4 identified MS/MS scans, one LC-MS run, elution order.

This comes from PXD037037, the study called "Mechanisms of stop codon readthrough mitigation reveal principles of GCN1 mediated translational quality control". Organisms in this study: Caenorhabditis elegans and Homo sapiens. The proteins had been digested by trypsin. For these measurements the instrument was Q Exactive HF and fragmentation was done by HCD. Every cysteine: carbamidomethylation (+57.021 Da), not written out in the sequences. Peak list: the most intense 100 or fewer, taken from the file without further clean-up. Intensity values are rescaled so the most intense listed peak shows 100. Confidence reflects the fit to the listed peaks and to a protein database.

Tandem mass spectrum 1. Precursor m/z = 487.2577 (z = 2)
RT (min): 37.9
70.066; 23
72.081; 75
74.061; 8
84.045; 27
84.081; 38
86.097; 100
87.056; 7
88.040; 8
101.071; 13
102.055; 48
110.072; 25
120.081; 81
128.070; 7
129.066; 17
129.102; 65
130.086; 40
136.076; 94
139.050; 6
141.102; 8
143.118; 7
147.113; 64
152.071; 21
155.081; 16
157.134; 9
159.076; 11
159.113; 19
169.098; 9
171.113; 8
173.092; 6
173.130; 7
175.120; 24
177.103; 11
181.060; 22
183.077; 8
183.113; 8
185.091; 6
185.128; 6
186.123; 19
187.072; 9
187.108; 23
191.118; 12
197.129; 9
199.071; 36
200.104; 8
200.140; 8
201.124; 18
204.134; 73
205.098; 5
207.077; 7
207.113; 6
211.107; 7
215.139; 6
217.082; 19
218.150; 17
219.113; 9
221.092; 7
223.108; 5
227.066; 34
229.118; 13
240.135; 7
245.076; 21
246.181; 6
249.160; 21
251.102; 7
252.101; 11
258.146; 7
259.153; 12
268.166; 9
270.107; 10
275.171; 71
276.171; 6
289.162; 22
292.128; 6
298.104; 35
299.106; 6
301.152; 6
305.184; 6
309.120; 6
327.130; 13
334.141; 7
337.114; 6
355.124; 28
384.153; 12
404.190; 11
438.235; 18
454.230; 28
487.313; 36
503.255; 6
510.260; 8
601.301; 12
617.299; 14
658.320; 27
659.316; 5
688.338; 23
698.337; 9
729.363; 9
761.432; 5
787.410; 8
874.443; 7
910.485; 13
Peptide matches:
1. VSVANVDGGR - 99%
Calculated monoisotopic mass: 972.4989 Da
Bond coverage: 8 of 9
Protein match: WD_REPEATS_REGION domain-containing protein (thoc-3, P91867)
Residues: 60-69
Organism: Caenorhabditis elegans
Assigned peaks: 175.120 (y1); 289.162 (y3); 404.190 (y4); 503.255 (y5); 617.299 (y6); 688.338 (y7); 787.410 (y8); 874.443 (y9); 187.108 (b2); 169.098 (b2-H2O); 268.166 (b3-H2O); 454.230 (b5-NH3); 159.113 (a2); 72.081 (imm(V)); 87.056 (imm(N)); 88.040 (imm(D))

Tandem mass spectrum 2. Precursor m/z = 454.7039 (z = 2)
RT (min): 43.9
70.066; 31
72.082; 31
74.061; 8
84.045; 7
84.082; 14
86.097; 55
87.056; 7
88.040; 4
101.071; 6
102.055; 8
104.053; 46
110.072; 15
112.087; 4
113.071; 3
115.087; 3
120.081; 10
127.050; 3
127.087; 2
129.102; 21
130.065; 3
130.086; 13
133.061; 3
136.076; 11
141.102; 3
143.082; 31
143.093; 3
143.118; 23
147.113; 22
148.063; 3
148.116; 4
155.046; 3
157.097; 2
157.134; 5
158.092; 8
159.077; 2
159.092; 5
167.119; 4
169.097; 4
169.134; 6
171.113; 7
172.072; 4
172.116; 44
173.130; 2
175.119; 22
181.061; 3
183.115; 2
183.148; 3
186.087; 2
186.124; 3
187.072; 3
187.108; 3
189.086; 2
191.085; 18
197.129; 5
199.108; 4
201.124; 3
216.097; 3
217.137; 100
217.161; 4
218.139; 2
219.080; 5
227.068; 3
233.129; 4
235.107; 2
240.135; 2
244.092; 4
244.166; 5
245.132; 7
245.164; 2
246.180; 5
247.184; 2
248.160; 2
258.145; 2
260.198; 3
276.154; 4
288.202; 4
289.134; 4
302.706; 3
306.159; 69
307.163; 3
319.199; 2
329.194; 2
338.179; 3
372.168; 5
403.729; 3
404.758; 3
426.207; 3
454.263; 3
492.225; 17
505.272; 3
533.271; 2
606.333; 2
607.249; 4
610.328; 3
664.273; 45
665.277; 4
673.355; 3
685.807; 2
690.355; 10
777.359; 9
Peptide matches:
1. MIGDADMR - 99%
Calculated monoisotopic mass: 907.3892 Da
Bond coverage: 6 of 7
Protein match: Spliceosome RNA helicase DDX39B homolog (hel-1, Q18212)
Residues: 197-204
Organism: Caenorhabditis elegans
Assigned peaks: 175.119 (y1); 306.159 (y2); 492.225 (y4); 607.249 (y5); 664.273 (y6); 777.359 (y7); 245.132 (b2); 158.092 (y1-NH3); 289.134 (y2-NH3); 217.137 (a2); 143.118 (internal IG-CO); 159.077 (internal DA-CO); 171.113 (internal IG); 187.072 (internal DA); 244.092 (internal GDA); 86.097 (imm(L/I)); 88.040 (imm(D)); 104.053 (imm(M)); 112.087 (imm(R-NH3)); 218.139 (a2 isotope); 307.163 (y2 isotope); 665.277 (y6 isotope)

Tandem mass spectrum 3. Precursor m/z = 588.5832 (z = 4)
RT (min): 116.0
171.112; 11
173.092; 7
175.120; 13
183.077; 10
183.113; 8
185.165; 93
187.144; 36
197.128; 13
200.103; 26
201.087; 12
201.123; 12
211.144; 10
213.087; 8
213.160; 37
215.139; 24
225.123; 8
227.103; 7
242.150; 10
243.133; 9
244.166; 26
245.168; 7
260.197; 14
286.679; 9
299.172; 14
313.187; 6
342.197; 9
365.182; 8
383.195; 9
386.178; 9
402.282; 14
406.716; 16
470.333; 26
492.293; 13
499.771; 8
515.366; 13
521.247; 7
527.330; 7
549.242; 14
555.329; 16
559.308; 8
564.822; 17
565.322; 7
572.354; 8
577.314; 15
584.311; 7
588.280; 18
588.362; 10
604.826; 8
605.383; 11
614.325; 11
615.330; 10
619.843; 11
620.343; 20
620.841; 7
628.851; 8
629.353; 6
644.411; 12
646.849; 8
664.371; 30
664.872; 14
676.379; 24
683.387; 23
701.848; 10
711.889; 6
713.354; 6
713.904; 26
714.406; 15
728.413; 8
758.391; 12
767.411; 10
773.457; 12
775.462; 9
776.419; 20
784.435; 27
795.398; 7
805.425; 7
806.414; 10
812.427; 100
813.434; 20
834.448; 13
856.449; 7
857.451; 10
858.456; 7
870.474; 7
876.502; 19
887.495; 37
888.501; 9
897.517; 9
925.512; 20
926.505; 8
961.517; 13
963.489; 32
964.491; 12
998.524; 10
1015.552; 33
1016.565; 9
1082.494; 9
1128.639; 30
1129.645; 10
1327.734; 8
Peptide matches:
1. VIRGEQEIVAQLQNEEIRVK - 99%
Calculated monoisotopic mass: 2350.2969 Da
Bond coverage: 14 of 19
Assigned peaks: 402.282 (y3); 515.366 (y4); 644.411 (y5); 773.457 (y6); 887.495 (y7); 1015.552 (y8); 1128.639 (y9); 564.822 (y9++); 628.851 (y10++); 1327.734 (y11); 664.371 (y11++); 713.904 (y12++); 213.160 (b2); 555.329 (b5); 683.387 (b6); 342.197 (b6++); 812.427 (b7); 406.716 (b7++); 925.512 (b8); 870.474 (y7-NH3); 998.524 (y8-NH3); 499.771 (y8-NH3++); 619.843 (y10-H2O++); 620.343 (y10-NH3++); 795.398 (b7-NH3); 185.165 (a2); 527.330 (a5); 897.517 (a8); 784.435 (p+++); 171.112 (internal VA); 200.103 (internal AQ); 215.139 (internal EI-CO); 225.123 (internal EI-H2O); 242.150 (internal QL); 243.133 (internal EI); 299.172 (internal VAQ); 313.187 (internal AQL); 565.322 (y9++ isotope); 620.841 (y10-NH3++ isotope); 629.353 (y10++ isotope); 664.872 (y11++ isotope); 714.406 (y12++ isotope); 813.434 (b7 isotope); 888.501 (y7 isotope); 1129.645 (y9 isotope)

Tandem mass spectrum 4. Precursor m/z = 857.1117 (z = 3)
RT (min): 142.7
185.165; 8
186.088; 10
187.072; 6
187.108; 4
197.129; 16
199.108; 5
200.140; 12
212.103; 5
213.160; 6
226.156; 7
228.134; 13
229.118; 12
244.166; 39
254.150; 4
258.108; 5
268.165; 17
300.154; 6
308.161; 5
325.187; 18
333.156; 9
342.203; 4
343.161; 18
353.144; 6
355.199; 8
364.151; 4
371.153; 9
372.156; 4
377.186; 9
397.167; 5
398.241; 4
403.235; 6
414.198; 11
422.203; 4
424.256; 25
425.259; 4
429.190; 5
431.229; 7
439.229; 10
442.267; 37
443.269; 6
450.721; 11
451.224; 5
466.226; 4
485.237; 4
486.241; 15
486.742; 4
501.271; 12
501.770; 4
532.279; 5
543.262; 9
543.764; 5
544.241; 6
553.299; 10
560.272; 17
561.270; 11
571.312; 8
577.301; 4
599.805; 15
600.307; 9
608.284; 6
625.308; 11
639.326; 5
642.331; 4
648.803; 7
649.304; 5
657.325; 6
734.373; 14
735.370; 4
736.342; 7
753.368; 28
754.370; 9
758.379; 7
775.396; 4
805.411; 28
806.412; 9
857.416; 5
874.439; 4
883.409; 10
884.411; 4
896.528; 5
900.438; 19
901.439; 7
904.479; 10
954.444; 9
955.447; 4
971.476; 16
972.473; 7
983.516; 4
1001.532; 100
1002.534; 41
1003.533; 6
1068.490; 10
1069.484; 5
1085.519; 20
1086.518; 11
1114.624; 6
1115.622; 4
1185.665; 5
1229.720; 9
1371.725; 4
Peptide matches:
1. NPINWQFANIDAALPVAYEPTPK - 99%
Calculated monoisotopic mass: 2568.3013 Da
Bond coverage: 17 of 22
Protein match: Dolichyl-diphosphooligosaccharide--protein glycosyltransferase subunit 2 (ostd-1, P91390)
Residues: 140-162
Organism: Caenorhabditis elegans
Assigned peaks: 244.166 (y2); 442.267 (y4); 571.312 (y5); 734.373 (y6); 805.411 (y7); 904.479 (y8); 1001.532 (y9); 501.271 (y9++); 1114.624 (y10); 1371.725 (y13); 212.103 (b2); 325.187 (b3); 439.229 (b4); 625.308 (b5); 753.368 (b6); 900.438 (b7); 971.476 (b8); 1085.519 (b9); 226.156 (y2-H2O); 424.256 (y4-H2O); 553.299 (y5-H2O); 983.516 (y9-H2O); 308.161 (b3-NH3); 422.203 (b4-NH3); 608.284 (b5-NH3); 736.342 (b6-NH3); 883.409 (b7-NH3); 954.444 (b8-NH3); 1068.490 (b9-NH3); 186.088 (internal AN); 187.072 (internal DA); 197.129 (internal PV); 199.108 (internal PT); 200.140 (internal IN-CO); 228.134 (internal IN); 229.118 (internal ID); 258.108 (internal DAA); 268.165 (internal PVA); 300.154 (internal IDA); 333.156 (internal FAN); 343.161 (internal NID); 364.151 (internal AYE); 414.198 (internal ANID); 429.190 (internal NWQ); 431.229 (internal PVAY); 560.272 (internal PVAYE); 639.326 (internal PINWQ); 657.325 (internal PVAYEP); 425.259 (y4-H2O isotope); 443.269 (y4 isotope); 501.770 (y9++ isotope); 735.370 (y6 isotope); 754.370 (b6 isotope); 806.412 (y7 isotope); 884.411 (b7-NH3 isotope); 901.439 (b7 isotope); 955.447 (b8-NH3 isotope); 972.473 (b8 isotope); 1002.534 (y9 isotope); 1003.533 (y9 2nd isotope); 1086.518 (b9 isotope); 1115.622 (y10 isotope)